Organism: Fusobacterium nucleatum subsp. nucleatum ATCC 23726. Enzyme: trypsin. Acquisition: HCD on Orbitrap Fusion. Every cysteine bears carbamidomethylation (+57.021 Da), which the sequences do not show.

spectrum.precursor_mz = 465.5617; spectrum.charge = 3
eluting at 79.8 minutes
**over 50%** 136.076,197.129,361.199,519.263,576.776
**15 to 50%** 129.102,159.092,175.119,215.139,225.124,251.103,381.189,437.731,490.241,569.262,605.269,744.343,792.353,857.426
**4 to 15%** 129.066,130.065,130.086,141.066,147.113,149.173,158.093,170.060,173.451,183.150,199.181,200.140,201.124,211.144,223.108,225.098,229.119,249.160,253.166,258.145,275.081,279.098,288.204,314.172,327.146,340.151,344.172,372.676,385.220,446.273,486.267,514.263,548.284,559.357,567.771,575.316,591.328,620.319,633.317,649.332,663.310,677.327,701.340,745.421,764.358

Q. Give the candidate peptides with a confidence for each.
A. ELDYLRDEWR
Assignment confidence: 0.99
Competing matches: none in contention

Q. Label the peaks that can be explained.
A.
* 136.076 = Imm-Y
* 158.093 = y1-NH3
* 159.092 = Imm-W
* 175.119 = y1
* 201.124 = internal LD-CO
* 215.139 = a2
* 225.124 = b2-H2O
* 229.119 = internal LD
* 251.103 = internal DY-CO
* 279.098 = internal DY
* 340.151 = b3-H2O
* 344.172 = y2-NH3
* 361.199 = y2
* 372.676 = y5-NH3++
* 381.189 = y5++
* 385.220 = internal LRD
* 437.731 = y6++
* 490.241 = y3
* 514.263 = internal LRDE
* 519.263 = y7++
* 548.284 = internal DYLR
* 567.771 = y8-H2O++
* 576.776 = y8++
* 605.269 = y4
* 633.317 = y9++
* 744.343 = y5-NH3
* 857.426 = y6-NH3

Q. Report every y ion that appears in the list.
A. y1, y2, y3, y4, y5, y6, y7, y8 and y9.

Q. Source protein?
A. Autotransporter domain-containing protein (C7Y58_02630, A0ABN5J2N5), residues 2136 to 2145; the same sequence is also encoded elsewhere (other genes: 1).

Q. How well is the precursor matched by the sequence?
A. That is an error of +0.5 ppm, since the calculated m/z is 465.5615.

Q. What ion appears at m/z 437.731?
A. That's y6++ at m/z 437.731, in other words the last 6 residues (LRDEWR), charge 2+.